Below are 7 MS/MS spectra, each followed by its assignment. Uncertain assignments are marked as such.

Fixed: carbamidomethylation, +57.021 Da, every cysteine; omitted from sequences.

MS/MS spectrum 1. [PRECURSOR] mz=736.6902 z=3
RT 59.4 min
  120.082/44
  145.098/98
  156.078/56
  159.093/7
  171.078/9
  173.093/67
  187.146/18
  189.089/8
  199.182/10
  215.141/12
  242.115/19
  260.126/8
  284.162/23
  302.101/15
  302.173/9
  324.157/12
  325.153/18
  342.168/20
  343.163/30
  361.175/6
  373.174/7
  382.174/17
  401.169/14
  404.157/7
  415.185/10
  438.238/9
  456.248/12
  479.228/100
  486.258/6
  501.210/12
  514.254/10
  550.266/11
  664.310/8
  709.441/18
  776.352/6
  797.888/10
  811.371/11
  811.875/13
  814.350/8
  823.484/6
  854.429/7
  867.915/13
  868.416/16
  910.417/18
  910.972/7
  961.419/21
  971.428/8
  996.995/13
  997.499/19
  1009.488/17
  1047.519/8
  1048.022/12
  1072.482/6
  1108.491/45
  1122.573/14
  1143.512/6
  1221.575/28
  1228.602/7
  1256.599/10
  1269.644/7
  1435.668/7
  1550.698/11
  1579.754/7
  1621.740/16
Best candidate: TASTIIADDVIFFQNAPPEH plus a sodium ion in place of a proton (+21.982 Da), site not determined
Estimated confidence: 90%
Assigned peaks:
y1	156.08
y3	382.17
y4	479.23
y5	550.27
y6	664.31
y12	1435.67
y13	1550.70
y14	1621.74
y14²⁺	811.37
y15²⁺	867.92
b2	173.09
b3	260.13
b4	361.18
b9	910.42
b10	1009.49
b11	1122.57
b12	1269.64
b3-H2O	242.12
b4-H2O	343.16
b5-H2O	456.25
a2	145.10
internal ST-H2O	171.08
internal TI-CO	187.15
internal ST	189.09
internal TI	215.14
internal STI-H2O	284.16
internal STI	302.17
internal PPE	324.16
Imm-F	120.08
y14²⁺ 13C	811.88
y15²⁺ 13C	868.42

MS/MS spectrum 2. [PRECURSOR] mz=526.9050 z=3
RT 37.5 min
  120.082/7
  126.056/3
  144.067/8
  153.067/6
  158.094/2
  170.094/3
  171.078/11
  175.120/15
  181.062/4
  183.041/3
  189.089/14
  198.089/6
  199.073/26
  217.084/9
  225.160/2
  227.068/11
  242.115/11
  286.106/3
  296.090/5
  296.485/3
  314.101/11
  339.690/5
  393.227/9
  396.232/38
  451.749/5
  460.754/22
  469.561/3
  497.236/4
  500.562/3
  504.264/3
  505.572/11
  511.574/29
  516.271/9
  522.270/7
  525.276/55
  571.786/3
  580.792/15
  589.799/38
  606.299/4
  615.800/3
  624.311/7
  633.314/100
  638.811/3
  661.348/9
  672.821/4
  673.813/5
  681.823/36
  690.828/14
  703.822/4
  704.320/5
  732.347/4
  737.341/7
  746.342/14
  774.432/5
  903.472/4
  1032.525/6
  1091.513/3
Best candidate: DT(-18.01)DSEEEIREAFR
Estimated confidence: 55%
Could also be: DTD(-18.01)SEEEIREAFR (prob. 35%)
Assigned peaks (first sequence):
y1	175.12
y3	393.23
y4	522.27
y5²⁺	339.69
y6²⁺	396.23
y7²⁺	460.75
y8²⁺	525.28
y9²⁺	589.80
y10²⁺	633.31
y11²⁺	690.83
y12²⁺	732.35
b2	199.07
b3	314.10
y1-NH3	158.09
y4-H2O	504.26
y5-NH3	661.35
y6-NH3	774.43
y7-NH3	903.47
y7-H2O²⁺	451.75
y8-NH3	1032.53
y8-H2O²⁺	516.27
y9-H2O²⁺	580.79
y10-H2O²⁺	624.31
y11-H2O²⁺	681.82
b2-H2O	181.06
b3-H2O	296.09
a2	171.08
a3	286.11
internal SE-CO	189.09
internal SE	217.08
Imm-F	120.08

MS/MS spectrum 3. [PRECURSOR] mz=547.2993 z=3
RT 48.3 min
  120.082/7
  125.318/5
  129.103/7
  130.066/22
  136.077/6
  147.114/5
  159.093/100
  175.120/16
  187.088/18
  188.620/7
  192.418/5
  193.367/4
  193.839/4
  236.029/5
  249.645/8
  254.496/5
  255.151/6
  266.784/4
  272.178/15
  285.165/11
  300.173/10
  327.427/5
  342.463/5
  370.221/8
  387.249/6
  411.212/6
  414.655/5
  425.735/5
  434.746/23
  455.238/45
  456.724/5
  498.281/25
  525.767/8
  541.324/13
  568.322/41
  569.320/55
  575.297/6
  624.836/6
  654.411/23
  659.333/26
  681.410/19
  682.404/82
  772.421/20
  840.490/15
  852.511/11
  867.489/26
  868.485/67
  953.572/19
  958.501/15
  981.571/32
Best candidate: RVNQAIWLLCT(-18.01)GAR
Estimated confidence: 85%
Assigned peaks:
y1	175.12
y6	659.33
y7	772.42
y8	958.50
b3	370.22
b4	498.28
b4²⁺	249.65
b5	569.32
b5²⁺	285.17
b6	682.40
b7	868.49
b7²⁺	434.75
b8	981.57
b2-NH3²⁺	120.08
a5	541.32
a6	654.41
a7	840.49
a8	953.57
internal IW-CO	272.18
internal IW	300.17
Imm-W	159.09

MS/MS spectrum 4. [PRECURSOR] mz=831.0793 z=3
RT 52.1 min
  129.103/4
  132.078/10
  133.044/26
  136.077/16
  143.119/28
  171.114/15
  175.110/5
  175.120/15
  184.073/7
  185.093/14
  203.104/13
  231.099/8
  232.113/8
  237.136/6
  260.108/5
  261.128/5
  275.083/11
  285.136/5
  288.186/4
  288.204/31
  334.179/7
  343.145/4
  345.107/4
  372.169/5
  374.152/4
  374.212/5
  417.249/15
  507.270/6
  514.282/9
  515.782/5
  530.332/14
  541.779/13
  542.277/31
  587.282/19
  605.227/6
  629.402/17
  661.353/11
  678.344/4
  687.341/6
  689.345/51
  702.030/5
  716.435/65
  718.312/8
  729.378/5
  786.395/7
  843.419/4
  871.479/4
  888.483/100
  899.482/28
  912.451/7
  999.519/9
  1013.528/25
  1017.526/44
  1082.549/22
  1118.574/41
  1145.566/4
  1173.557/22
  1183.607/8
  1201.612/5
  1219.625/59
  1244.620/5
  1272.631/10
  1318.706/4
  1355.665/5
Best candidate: AVYAHFPINCVTTEGN(+0.98)SVIEIR
Estimated confidence: 98%
Assigned peaks:
y1	175.12
y2	288.20
y3	417.25
y4	530.33
y5	629.40
y6	716.44
y8	888.48
y9	1017.53
y10	1118.57
y11	1219.63
y12	1318.71
b2	171.11
b3	334.18
b5	542.28
b6	689.35
b7	786.40
b8	899.48
b9	1013.53
b9²⁺	507.27
b10	1173.56
b10²⁺	587.28
b11	1272.63
b12²⁺	687.34
y9-H2O	999.52
y11-H2O	1201.61
b12-H2O	1355.67
b12-H2O²⁺	678.34
a2	143.12
a5	514.28
a6	661.35
a10	1145.57
internal TT-CO	175.11
internal TT-H2O	185.09
internal TT	203.10
internal TE	231.10
internal CV-CO	232.11
internal CV	260.11
internal NC	275.08
internal HF	285.14
internal YAH	372.17
internal NCV	374.15
Imm-C(cam)	133.04
Imm-Y	136.08

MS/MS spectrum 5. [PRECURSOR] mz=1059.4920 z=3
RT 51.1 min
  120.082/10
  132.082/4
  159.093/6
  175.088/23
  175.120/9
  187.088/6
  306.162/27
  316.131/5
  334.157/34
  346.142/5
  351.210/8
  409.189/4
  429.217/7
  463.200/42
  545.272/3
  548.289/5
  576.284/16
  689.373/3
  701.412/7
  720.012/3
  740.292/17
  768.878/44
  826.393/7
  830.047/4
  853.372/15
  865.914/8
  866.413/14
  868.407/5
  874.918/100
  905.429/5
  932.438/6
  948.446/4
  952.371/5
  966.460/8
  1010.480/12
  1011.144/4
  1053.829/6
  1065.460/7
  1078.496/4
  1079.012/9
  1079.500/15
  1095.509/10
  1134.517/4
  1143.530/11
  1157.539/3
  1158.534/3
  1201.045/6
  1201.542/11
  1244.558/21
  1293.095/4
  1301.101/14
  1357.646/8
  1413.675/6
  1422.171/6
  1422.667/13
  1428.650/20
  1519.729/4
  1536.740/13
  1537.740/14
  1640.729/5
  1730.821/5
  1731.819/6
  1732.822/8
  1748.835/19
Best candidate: FWEIISDEHGVDPN(+0.98)GNYIGESDLQRER
Estimated confidence: 99%
Assigned peaks:
y1	175.12
y5	701.41
y5²⁺	351.21
y9²⁺	545.27
y13	1536.74
y13²⁺	768.88
y14²⁺	826.39
y15	1748.84
y15²⁺	874.92
y16²⁺	932.44
y18²⁺	1010.48
y19²⁺	1079.01
y20²⁺	1143.53
y21²⁺	1201.05
y22²⁺	1244.56
y23²⁺	1301.10
y24²⁺	1357.65
y24³⁺	905.43
y25²⁺	1422.17
y25³⁺	948.45
b2	334.16
b3	463.20
b4	576.28
b5	689.37
b9	1157.54
b12	1428.65
b14	1640.73
y13-NH3	1519.73
y15-H2O	1730.82
y15-NH3	1731.82
y15-H2O²⁺	865.91
y15-NH3²⁺	866.41
y20-H2O²⁺	1134.52
a2	306.16
a4	548.29
precursor-NH3³⁺	1053.83
internal WE	316.13
internal HGVD	409.19
internal WEI	429.22
Imm-F	120.08
Imm-W	159.09
b9 13C	1158.53
y21²⁺ 13C	1201.54
y25²⁺ 13C	1422.67
y13 13C	1537.74
y15-NH3 13C	1732.82

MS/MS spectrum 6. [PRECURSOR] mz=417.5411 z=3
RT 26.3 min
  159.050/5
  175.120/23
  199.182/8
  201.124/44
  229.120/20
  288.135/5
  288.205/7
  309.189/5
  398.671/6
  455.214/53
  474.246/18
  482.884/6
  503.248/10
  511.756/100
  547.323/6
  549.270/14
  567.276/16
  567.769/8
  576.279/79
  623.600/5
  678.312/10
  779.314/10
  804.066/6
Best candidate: VEIIANDQGNR with a sodium ion in place of a proton (+21.982 Da) (unlocalised)
Estimated confidence: 80%
Could also be: VEILANDQGNR with a sodium ion in place of a proton (+21.982 Da); the site is not settled (prob. 10%)
Assigned peaks (first sequence):
y1	175.12
y4	474.25
y7²⁺	398.67
y8²⁺	455.21
y9²⁺	511.76
y10²⁺	576.28
b2	229.12
y7-NH3	779.31
y9-NH3²⁺	503.25
y10-H2O²⁺	567.28
y10-NH3²⁺	567.77
a2	201.12

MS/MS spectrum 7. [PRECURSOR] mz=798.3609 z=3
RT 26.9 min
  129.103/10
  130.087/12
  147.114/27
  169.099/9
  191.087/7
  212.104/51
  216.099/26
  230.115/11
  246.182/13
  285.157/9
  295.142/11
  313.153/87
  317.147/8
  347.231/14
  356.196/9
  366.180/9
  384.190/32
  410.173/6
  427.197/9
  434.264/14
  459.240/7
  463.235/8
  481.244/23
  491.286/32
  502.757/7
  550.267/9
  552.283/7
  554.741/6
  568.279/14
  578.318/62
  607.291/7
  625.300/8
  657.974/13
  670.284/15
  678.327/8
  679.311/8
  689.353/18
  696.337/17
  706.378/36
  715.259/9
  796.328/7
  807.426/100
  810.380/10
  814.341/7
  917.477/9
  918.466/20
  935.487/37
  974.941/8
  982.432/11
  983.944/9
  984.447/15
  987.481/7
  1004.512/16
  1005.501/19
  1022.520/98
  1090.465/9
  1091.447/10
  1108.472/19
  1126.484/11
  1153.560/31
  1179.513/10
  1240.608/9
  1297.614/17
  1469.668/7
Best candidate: not identified

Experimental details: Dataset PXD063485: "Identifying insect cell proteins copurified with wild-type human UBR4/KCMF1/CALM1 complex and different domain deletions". The sample was sourced from Trichoplusia ni. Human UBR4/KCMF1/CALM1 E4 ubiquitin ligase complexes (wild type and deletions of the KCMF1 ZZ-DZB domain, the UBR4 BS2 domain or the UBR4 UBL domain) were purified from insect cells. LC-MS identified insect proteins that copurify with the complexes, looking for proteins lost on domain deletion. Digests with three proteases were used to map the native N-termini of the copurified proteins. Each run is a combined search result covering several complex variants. Sample details: strain: High Five cells; material: purified recombinant human UBR4/KCMF1/CALM1 complex with copurified insect proteins; extract: HisTrap affinity and size-exclusion purification. The proteins had been digested by trypsin. Precursors were fragmented using HCD; instrument: Orbitrap Exploris 480.